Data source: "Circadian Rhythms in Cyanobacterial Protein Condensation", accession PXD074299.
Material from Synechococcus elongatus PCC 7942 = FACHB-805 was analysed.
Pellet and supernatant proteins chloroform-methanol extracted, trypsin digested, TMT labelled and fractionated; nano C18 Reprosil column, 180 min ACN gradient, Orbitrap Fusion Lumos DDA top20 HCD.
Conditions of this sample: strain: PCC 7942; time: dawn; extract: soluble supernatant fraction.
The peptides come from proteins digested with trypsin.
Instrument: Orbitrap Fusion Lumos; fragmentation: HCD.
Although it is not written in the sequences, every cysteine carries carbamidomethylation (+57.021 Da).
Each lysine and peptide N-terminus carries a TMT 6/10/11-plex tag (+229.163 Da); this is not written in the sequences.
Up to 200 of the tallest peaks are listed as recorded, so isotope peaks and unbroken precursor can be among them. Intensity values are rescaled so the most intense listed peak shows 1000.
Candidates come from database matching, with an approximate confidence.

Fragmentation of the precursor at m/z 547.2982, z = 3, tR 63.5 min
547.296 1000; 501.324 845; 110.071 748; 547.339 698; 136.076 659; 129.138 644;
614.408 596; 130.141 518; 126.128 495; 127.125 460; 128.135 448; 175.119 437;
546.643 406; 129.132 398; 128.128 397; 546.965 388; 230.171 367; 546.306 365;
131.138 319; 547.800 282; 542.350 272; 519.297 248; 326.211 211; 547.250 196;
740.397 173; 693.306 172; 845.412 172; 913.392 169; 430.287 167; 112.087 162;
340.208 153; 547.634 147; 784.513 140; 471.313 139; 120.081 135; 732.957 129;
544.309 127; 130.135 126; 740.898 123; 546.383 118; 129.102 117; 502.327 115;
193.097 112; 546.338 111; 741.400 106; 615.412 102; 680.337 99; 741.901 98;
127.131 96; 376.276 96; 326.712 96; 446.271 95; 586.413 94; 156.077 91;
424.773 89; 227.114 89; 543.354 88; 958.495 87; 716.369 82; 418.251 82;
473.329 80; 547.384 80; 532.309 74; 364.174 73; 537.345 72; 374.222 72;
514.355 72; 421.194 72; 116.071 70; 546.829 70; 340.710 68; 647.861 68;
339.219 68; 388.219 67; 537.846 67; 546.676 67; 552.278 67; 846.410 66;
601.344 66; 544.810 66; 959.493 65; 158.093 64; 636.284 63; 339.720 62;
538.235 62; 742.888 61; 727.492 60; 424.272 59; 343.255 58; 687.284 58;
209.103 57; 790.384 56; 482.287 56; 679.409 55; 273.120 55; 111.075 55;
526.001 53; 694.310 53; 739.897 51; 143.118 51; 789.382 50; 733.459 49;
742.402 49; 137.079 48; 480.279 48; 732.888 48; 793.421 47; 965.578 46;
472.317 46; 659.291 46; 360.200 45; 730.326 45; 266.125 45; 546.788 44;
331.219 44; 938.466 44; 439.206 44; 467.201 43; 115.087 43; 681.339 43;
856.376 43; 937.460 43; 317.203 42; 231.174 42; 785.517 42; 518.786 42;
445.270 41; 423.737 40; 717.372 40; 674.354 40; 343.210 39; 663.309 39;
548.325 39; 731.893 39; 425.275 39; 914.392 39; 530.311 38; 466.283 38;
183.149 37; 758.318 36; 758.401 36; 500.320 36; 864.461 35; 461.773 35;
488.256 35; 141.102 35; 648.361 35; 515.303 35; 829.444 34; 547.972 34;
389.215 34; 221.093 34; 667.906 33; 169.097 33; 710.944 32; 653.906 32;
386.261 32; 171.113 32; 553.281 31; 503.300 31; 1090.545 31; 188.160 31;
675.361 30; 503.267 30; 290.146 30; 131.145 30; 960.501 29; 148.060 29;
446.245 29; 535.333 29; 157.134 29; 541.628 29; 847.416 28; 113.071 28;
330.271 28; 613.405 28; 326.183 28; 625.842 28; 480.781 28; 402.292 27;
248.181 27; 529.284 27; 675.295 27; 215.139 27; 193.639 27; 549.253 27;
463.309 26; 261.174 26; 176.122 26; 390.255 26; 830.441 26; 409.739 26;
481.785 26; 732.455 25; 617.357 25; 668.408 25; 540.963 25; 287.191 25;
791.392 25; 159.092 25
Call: TVAIIGYGSQGHAH
Estimated probability: 0.99
Mods: only the fixed ones
Chemical formula: C70[13C]4H115N20[15N]O21
Calculated mass: 1638.8681 Da
Share of listed intensity explained: 48%
Precursor neutral mass: 1638.873 Da
Cleavage: one end was not made by the enzyme
Order not fixed by the main ion series: none
Peak labels: 547.30 precursor^3, 501.32 b3, 110.07 Imm-H, 136.08 Imm-Y, 129.14 reporter ion, 614.41 b4, 130.14 reporter ion, 126.13 reporter ion, 127.13 reporter ion, 128.14 reporter ion, 129.13 reporter ion, 128.13 reporter ion, 230.17 cleaved tag, 131.14 reporter ion, 693.31 y7, 913.39 y9, 430.29 b2, 547.63 precursor^3 iso1, 784.51 b6, 130.14 reporter ion, 502.33 b3 iso1, 615.41 b4 iso1, 127.13 reporter ion, 586.41 a4, 156.08 y1, 227.11 y2, 473.33 a3, 364.17 y3, 421.19 y4, 636.28 y6, 727.49 b5, 209.10 y2-18, 273.12 internal-GSQ, 111.08 Imm-H iso1, 694.31 y7 iso1, 137.08 Imm-Y iso1, 266.13 internal-GHA, 331.22 b1, 856.38 y8, 231.17 cleaved tag iso1, 785.52 b6 iso1, 914.39 y9 iso1, 547.97 precursor^3 iso2, 131.15 reporter ion, 402.29 a2, 675.30 y7-18, 549.25 y5